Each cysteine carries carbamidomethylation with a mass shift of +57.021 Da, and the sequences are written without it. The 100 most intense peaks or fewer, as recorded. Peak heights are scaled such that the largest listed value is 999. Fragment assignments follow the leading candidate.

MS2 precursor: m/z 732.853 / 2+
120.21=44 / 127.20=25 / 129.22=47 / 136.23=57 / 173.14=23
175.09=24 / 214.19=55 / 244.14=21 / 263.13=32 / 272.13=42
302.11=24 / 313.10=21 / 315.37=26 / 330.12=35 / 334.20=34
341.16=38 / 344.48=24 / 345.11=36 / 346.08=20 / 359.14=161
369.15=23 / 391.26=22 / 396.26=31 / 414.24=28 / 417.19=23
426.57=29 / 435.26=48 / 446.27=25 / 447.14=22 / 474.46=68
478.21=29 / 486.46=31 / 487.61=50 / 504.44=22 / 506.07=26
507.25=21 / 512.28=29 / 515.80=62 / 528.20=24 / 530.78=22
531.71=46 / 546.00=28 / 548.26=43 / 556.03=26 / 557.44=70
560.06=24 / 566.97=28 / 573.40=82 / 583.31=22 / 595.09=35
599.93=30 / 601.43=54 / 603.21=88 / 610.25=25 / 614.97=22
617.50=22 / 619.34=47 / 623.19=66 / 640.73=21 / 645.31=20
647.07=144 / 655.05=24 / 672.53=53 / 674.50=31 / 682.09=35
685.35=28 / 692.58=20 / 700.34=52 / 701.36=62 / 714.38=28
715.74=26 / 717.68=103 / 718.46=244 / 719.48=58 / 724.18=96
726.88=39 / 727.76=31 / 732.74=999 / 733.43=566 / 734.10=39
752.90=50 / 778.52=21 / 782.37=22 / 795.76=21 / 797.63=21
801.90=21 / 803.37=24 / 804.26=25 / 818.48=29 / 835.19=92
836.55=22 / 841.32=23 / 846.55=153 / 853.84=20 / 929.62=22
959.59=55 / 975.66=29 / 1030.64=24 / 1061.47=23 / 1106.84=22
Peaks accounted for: 175.09 y1 +R, 272.13 y2 +P, 359.14 y3 +S, 474.46 y4 +D, 603.21 y5 +E, 718.46 y6 +N[Deamidated], 846.55 y7 +K, 959.59 y8 +L, 1030.64 y9 +A, 573.40 y10 2+ +D, 647.07 y11 2+ +F, 173.14 b2 +AT, 435.26 b4 +FD, 619.34 b6 +AL, 601.43 b6-H2O, 724.18 parent-H2O 2+, 120.21 imm F
Leading candidate: ATFDALKN[Deamidated]EDSPR
Conf.: 0.98
Close rivals: none found
PTMs: deamidation on N8; Elemental formula: C62H97N17O24; Calculated monoisotopic mass: 1463.6892 Da; Cleavages seen: 11 of 12; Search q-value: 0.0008; Measured neutral mass: 1463.691 Da

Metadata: Sample from Methylorubrum extorquens PA1. Experimental condition: strain: PA1; material: bacterial cells. The peptides come from proteins digested with trypsin. The mass spectrometer used was Orbitrap Fusion, with HCD as the fragmentation method. Fragments were measured at unit resolution, so match them within 0.5 m/z.